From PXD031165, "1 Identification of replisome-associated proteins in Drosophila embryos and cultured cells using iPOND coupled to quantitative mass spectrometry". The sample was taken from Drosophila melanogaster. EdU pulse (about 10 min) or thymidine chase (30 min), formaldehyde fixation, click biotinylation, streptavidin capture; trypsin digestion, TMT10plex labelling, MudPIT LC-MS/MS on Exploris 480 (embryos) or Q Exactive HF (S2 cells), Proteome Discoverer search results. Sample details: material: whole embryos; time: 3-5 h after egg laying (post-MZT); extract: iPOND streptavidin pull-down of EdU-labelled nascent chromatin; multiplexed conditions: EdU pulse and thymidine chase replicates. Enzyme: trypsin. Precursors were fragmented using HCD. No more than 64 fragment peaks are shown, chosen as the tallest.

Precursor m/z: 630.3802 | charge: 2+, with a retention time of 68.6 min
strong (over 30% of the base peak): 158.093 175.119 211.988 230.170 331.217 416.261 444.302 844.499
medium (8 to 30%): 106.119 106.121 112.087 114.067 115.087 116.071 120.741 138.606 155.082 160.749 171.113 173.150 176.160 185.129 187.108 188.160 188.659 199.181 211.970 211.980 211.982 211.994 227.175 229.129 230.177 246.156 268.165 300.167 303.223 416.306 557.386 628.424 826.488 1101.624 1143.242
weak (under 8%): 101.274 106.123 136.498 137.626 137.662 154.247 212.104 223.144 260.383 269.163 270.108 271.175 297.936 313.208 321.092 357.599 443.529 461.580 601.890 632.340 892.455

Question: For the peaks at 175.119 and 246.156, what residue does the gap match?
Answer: Gap of 71.037 observed, consistent with residue mass 71.037 for alanine (A).

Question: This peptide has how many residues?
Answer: Its length is 10 residues.

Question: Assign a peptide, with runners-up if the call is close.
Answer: (+229.16)-TLIATDVAAR
Confidence in the match: 99%

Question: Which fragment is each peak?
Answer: imm R-NH3 = 112.087, y1-NH3+ = 158.093, VA internal = 171.113, y1+ = 175.119, IA internal = 185.129, LI-CO internal = 199.181, LI internal = 227.175, y2-NH3+ = 229.129, intact tag = 230.170, y2+ = 246.156, y3-NH3+ = 300.167, a1+ = 303.223, b1+ = 331.217, y4+ = 416.261, a2+ = 416.306, b2+ = 444.302, b3+ = 557.386, b4+ = 628.424, y6+ = 632.340, b6-H2O+ = 826.488, b6+ = 844.499

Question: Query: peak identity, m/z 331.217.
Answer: The annotation at m/z 331.217 is b1+, which stands for the first residue (T), charge 1+.